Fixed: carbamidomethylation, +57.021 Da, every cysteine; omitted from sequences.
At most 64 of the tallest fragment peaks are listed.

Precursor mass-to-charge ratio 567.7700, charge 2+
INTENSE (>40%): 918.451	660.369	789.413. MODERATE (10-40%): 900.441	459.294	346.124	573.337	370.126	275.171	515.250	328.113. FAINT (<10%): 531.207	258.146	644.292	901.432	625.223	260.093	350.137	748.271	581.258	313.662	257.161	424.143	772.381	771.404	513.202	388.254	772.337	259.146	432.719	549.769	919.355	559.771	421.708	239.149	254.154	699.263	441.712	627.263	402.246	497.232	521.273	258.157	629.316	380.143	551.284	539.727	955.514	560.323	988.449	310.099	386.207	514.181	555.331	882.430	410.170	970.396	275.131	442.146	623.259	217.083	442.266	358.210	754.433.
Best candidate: SEEESNALQK
Posterior probability: 99%
Lower-ranked matches: none
Modified residues: none; Precursor mass error: +4.8 ppm; Matched intensity: 59%; Cleavages seen: 7 of 9; Measured neutral mass: 1133.525 Da; Stretches of unproven order: S1-E2, Q9-K10
Peak labels:
918.451 → y8
660.369 → y6
789.413 → y7
900.441 → y8-H2O
459.294 → y4
346.124 → b3
573.337 → y5
275.171 → y2
515.250 → y9-H2O 2+
328.113 → b3-H2O
258.146 → y2-NH3
901.432 → y8-NH3
257.161 → y2-H2O
772.381 → y7-NH3
771.404 → y7-H2O
388.254 → y3
386.207 → y7-H2O 2+
217.083 → b2
442.266 → y4-NH3

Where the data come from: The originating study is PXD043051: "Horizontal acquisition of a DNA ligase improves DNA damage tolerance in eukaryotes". The sample material stems from Adineta vaga. Sample conditions: material: whole animal soluble protein extract. Proteins were cut into peptides with trypsin. Spectra from timsTOF Pro.